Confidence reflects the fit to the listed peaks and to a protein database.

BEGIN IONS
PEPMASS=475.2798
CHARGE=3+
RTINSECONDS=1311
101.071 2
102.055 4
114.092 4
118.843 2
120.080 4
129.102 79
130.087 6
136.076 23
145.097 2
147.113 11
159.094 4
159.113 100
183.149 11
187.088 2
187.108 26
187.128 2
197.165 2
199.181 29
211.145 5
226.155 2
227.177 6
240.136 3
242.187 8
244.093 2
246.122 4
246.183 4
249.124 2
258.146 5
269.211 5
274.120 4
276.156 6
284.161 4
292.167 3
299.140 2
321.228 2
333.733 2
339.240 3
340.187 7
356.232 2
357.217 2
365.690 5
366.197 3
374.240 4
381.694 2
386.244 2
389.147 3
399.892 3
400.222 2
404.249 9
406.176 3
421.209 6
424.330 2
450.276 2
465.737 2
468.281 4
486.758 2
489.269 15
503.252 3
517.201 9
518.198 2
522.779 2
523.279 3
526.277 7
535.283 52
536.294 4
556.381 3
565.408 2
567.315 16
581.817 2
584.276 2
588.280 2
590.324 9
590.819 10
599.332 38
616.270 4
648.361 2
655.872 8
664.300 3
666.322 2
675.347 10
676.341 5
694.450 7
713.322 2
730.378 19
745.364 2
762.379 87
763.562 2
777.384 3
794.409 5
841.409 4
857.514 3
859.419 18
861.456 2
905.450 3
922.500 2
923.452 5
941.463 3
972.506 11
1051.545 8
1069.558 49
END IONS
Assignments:
147.11 y1
276.16 y2
404.25 y3
567.32 y4
284.16 y4^2
730.38 y5
365.69 y5^2
859.42 y6
972.51 y7
486.76 y7^2
1069.56 y8
535.28 y8^2
599.33 y9^2
399.89 y9^3
655.87 y10^2
227.18 b2
565.41 b5
694.45 b6
857.51 b7
129.10 y1-18
130.09 y1-17
258.15 y2-18
386.24 y3-18
841.41 y6-18
421.21 y6-18^2
1051.55 y8-18
526.28 y8-18^2
590.32 y9-18^2
590.82 y9-17^2
199.18 a2
183.15 internal-PL-28
211.15 internal-PL
226.16 internal-KP
242.19 internal-LK
292.17 internal-YK
339.24 internal-LKP
340.19 internal-PLE
468.28 internal-KPLE
503.25 internal-PLEY
584.28 internal-EYYK
794.41 internal-PLEYYK
102.06 immonium E
136.08 immonium Y
Top hit: LLKPLEYYKEK (prob. 99%)
Explained intensity: 57% | Stretches of unproven order: none

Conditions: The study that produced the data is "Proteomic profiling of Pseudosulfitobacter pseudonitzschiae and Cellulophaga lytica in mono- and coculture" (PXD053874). Species listed for the study: Cellulophaga lytica and Pseudosulfitobacter pseudonitzschiae. Sample details: material: cells from agar colonies; medium: RMAR agar (1.2% agar). The digestion used trypsin. Instrument: Orbitrap Exploris 480 (fragmentation by HCD).